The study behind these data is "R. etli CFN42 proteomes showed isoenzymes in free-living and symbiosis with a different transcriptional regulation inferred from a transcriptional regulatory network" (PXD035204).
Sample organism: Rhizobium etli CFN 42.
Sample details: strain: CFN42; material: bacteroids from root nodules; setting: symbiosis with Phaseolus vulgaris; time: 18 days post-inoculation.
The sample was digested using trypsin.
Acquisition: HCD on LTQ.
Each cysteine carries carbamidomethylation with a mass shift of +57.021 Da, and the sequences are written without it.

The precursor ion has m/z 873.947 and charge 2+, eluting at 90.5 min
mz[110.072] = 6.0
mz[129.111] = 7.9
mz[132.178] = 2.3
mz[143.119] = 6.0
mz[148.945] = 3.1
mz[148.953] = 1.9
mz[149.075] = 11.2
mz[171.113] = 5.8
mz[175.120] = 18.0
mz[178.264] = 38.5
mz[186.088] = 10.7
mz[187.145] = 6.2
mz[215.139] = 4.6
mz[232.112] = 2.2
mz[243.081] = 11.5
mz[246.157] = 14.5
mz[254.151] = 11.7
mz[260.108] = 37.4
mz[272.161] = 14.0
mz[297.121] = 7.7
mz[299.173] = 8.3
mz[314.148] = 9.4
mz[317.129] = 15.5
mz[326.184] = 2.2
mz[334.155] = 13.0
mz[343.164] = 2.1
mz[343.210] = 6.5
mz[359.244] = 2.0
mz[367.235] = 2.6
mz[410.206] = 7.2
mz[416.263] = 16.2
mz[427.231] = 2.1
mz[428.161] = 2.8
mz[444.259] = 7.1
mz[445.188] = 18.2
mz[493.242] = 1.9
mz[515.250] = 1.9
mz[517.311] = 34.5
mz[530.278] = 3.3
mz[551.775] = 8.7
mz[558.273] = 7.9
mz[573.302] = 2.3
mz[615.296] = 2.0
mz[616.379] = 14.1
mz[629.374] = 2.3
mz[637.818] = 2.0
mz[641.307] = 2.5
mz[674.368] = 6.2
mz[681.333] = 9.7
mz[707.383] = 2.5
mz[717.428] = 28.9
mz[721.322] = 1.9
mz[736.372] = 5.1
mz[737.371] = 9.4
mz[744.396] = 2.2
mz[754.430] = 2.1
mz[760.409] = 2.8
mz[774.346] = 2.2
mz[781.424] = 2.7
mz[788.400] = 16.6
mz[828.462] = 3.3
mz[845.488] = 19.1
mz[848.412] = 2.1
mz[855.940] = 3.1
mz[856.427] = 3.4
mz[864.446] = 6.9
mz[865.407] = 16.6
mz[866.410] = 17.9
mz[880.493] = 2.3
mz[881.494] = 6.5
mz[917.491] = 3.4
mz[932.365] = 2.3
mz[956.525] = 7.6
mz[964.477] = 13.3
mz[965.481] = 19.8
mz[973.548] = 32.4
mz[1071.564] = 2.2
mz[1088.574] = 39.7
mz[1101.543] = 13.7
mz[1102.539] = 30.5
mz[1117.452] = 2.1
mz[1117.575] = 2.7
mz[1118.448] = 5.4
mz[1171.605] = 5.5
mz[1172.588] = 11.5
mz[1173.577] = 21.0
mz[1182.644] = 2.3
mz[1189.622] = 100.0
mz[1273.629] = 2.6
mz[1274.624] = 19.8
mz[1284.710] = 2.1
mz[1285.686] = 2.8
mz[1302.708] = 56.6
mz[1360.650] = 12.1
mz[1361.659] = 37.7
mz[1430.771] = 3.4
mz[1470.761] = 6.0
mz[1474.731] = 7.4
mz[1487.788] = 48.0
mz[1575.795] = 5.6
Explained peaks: 175.12 (y1 +R), 246.16 (y2 +A), 359.24 (y3 +L), 416.26 (y4 +G), 517.31 (y5 +T), 616.38 (y6 +V), 717.43 (y7 +T), 845.49 (y8 +Q), 973.55 (y9 +Q), 1088.57 (y10 +D), 1189.62 (y11 +T), 1302.71 (y12 +L), 1430.77 (y13 +Q), 1487.79 (y14 +G), 744.40 (y14^2+), 260.11 (b2 +MQ), 317.13 (b3 +G), 445.19 (b4 +Q), 558.27 (b5 +L), 774.35 (b7 +TD), 828.46 (y8-NH3), 956.53 (y9-NH3), 1171.61 (y11-H2O), 1172.59 (y11-NH3), 1285.69 (y12-NH3), 1470.76 (y14-NH3), 243.08 (b2-NH3), 428.16 (b4-NH3), 641.31 (b6-H2O), 232.11 (a2), 530.28 (a5), 143.12 (internal GL-CO), 171.11 (internal GL), 186.09 (internal QG), 187.15 (internal LT-CO), 215.14 (internal LT), 254.15 (internal TGL-H2O), 272.16 (internal TGL), 299.17 (internal GQL), 314.15 (internal QGQ), 427.23 (internal QGQL)
Assignment: MQGQLTDQQTVTGLAR (prob. 99%)
Modified residues: none | Calculated monoisotopic mass: 1745.8730 Da | Protein: SURF1-like protein (RHE_CH00960, Q2KBL5) | Protein positions: 119-134 | Order not fixed by the main ion series: M1-Q2